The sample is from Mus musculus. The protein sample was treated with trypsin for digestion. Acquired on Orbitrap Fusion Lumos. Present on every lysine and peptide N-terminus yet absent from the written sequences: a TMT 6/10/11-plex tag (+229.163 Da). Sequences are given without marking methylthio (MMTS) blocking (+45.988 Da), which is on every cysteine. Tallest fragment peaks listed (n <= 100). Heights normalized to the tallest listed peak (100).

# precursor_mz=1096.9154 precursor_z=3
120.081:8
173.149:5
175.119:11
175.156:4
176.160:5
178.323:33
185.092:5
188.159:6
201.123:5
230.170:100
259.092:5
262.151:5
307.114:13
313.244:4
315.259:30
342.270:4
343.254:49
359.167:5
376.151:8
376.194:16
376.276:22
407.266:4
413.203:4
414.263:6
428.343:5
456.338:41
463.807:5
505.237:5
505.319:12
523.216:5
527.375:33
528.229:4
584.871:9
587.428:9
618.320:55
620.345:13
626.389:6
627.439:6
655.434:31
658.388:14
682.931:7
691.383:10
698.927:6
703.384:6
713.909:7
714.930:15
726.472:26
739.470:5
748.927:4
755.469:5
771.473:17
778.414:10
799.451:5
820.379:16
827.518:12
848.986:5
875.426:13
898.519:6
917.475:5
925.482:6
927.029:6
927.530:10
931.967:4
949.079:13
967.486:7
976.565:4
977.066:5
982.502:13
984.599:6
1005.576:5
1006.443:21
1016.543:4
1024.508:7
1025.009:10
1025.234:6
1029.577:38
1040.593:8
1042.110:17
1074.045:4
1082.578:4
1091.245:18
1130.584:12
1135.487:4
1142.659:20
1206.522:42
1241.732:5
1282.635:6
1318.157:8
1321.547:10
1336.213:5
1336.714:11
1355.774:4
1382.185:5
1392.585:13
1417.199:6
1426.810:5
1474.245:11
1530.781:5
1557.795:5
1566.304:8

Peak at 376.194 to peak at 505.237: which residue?
It works out to 129.043, which fits glutamate (E) (residue mass 129.043).

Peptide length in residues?
It has 27 residues.

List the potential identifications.
ILAQATSDLVNAIKADAEGESDLENSR (firm)

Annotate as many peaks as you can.
m/z 230.17: cleaved tag
m/z 618.32: y_5
m/z 343.25: b_1
m/z 1206.52: y_11
m/z 456.34: b_2
m/z 1029.58: b_8
m/z 527.38: b_3
m/z 655.43: b_4
m/z 315.26: a_1
m/z 726.47: b_5
m/z 1006.44: y_9
m/z 1142.66: b_9
m/z 1091.25: p-17^3
m/z 1042.11: b_16^2
m/z 820.38: y_7
m/z 376.19: y_3
m/z 949.08: b_14^2
m/z 1392.59: y_13
m/z 875.43: y_14^2
m/z 827.52: b_6
m/z 1130.58: y_19^2
m/z 1336.71: b_22^2 isotope
m/z 175.12: y_1
m/z 1321.55: y_12
m/z 1025.01: y_17^2 isotope
m/z 1024.51: y_17^2
m/z 967.49: y_16^2
m/z 1417.20: y_25^2
m/z 984.60: b_15^2
m/z 627.44: a_4
m/z 262.15: y_2
m/z 1336.21: b_22^2
m/z 359.17: y_3-17
m/z 1426.81: b_12
m/z 428.34: a_2
m/z 1241.73: b_10
m/z 505.24: y_4
m/z 1135.49: y_10
m/z 931.97: y_15^2
m/z 1074.05: y_18^2
m/z 1355.77: b_11